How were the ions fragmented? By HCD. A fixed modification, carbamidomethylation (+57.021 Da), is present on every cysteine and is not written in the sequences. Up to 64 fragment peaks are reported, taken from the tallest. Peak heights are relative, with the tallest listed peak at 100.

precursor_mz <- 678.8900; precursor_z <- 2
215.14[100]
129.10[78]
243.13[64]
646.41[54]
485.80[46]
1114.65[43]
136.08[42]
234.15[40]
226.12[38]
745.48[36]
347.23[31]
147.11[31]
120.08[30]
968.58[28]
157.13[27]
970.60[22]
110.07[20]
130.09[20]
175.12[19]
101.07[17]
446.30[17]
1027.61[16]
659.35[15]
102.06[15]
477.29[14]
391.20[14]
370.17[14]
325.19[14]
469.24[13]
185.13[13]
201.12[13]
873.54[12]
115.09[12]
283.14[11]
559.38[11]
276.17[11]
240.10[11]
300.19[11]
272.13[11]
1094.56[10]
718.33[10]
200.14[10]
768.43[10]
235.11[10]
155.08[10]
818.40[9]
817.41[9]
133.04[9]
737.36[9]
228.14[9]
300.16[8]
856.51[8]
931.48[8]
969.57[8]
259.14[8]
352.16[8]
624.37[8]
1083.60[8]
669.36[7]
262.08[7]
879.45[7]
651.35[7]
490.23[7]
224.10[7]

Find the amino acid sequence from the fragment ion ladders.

The uncharged mass of the precursor at m/z 678.8900 (2+) is 1355.765 Da.

y ions, from the C-terminus, starting at water plus a proton (19.018):
y1 147.11: +128.09 = K
y2 234.15: +87.04 = S
y3 347.23: +113.08 = L/I
y4 446.30: +99.07 = V
y5 559.38: +113.08 = L/I
y6 646.41: +87.03 = S
y7 745.48: +99.07 = V
y8 873.54: +128.06 = Q
y9 970.60: +97.06 = P
y10 1027.61: +57.01 = G
y11 1114.65: +87.04 = S
MH+ minus the last y ion: 242.12 = a gap, perhaps E + L/I, or K + N

Together the steps give [242.12 Da]SGPQVSLVLSK, with each open stretch written as its mass. Read L as L or I.

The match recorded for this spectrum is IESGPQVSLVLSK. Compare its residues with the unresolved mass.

242.12 = IE (calculated 242.127)
Whole peptide: calculated 1355.766 Da, measured 1355.765.

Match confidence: very high, 99%
Peak labels: 147.11 [y1] | 234.15 [y2] | 347.23 [y3] | 446.30 [y4] | 559.38 [y5] | 646.41 [y6] | 745.48 [y7] | 873.54 [y8] | 970.60 [y9] | 485.80 [y9++] | 1027.61 [y10] | 1114.65 [y11] | 243.13 [b2] | 129.10 [y1-H2O] | 130.09 [y1-NH3] | 856.51 [y8-NH3] | 477.29 [y9-NH3++] | 215.14 [a2] | 155.08 [int GP] | 200.14 [int QV-CO] | 201.12 [int SL] | 226.12 [int PQ] | 228.14 [int QV] | 283.14 [int GPQ] | 300.19 [int VSL] | 325.19 [int PQV] | 370.17 [int SGPQ] | 624.37 [int PQVSLV] | 101.07 [immonium Q] | 102.06 [immonium E]